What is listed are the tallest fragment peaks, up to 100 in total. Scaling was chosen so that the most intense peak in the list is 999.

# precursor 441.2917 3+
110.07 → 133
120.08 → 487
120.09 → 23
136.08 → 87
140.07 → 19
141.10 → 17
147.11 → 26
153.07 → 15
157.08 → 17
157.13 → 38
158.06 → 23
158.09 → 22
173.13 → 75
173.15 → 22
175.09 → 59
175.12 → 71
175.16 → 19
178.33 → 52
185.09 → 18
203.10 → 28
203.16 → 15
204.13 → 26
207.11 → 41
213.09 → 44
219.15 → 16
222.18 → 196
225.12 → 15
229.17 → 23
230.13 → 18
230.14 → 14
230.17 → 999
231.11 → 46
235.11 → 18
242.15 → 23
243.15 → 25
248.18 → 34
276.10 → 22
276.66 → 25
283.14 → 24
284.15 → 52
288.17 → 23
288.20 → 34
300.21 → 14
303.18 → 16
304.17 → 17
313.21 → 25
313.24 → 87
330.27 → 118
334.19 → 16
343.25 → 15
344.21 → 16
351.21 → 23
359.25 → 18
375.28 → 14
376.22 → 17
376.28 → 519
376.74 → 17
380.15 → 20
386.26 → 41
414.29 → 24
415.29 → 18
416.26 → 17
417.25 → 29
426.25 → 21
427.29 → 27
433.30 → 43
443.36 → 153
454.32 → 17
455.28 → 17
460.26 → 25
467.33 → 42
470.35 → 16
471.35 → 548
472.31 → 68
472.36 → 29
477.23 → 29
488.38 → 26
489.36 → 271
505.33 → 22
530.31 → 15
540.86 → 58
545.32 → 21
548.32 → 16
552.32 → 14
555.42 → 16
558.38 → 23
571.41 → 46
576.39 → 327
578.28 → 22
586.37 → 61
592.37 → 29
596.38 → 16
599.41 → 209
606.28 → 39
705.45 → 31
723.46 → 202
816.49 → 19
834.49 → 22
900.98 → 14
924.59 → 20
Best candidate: K(+229.16)LQFSLK(+229.16) [low]
Measured neutral mass: 1320.853 Da
Peaks accounted for: 120.08 [imm(F)], 207.11 [internal FS-28], 230.17 [whole tag], 235.11 [internal FS], 242.15 [internal LQ], 300.21 [b3(2+)], 330.27 [a1], 359.25 [y1-17], 376.28 [y1], 417.25 [b5(2+)], 443.36 [a2], 454.32 [b2-17], 471.35 [b2], 489.36 [y2], 558.38 [y3-18], 571.41 [a3], 576.39 [y3], 599.41 [b3], 705.45 [y4-18], 723.46 [y4], 834.49 [y5-17]

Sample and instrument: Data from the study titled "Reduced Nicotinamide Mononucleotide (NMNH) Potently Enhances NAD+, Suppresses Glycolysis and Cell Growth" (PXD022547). Material from Homo sapiens was analysed. The sample: material: cultured cells. Digestion enzyme: trypsin. The mass spectrometer used was Orbitrap Fusion Lumos, with HCD as the fragmentation method.